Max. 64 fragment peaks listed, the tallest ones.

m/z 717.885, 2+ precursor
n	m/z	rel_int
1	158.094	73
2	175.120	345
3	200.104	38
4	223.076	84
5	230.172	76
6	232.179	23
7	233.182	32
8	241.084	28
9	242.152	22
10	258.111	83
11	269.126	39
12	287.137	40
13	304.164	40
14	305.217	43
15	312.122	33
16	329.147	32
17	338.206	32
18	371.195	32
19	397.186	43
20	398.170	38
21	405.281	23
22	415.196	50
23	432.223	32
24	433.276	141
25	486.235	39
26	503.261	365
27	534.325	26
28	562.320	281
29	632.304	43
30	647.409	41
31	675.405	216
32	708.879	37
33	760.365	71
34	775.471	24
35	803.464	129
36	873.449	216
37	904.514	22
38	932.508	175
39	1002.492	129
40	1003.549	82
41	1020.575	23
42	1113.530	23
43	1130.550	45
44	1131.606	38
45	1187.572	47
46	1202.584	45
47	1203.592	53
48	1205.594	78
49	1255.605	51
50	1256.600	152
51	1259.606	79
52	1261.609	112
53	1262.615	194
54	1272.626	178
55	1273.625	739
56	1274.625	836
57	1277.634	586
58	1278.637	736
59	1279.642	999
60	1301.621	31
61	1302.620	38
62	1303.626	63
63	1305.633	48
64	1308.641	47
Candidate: (+304.21)-QELQEAQER
ID confidence: confident
Alternatives: n/a
Chemical formula: C53[13C]7H100N16[15N]2O22
Theoretical neutral mass: 1433.7435 Da
Backbone bonds with an ion: 8 of 8
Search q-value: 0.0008
Organism: Mus musculus
Neutral mass: 1433.755 Da
Stretches of unproven order: none
Marked peaks:
158.094 y1-NH3
175.120 y1
287.137 y2-NH3
304.164 y2
305.217 whole tag
329.147 QEA internal
371.195 ELQ internal
405.281 a1
415.196 y3-NH3
432.223 y3
433.276 b1
486.235 y4-NH3
503.261 y4
534.325 a2
562.320 b2
632.304 y5
647.409 a3
675.405 b3
708.879 precursor-H2O^2
760.365 y6
775.471 a4
803.464 b4
873.449 y7
904.514 a5
932.508 b5
1002.492 y8
1003.549 b6
1131.606 b7

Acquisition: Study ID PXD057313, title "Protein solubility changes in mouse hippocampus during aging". Biological source: Mus musculus. Recorded for this sample: run type: fraction series; material: hippocampus; fraction: 11. The protease used was trypsin. Instrument: Orbitrap Exploris 480, HCD.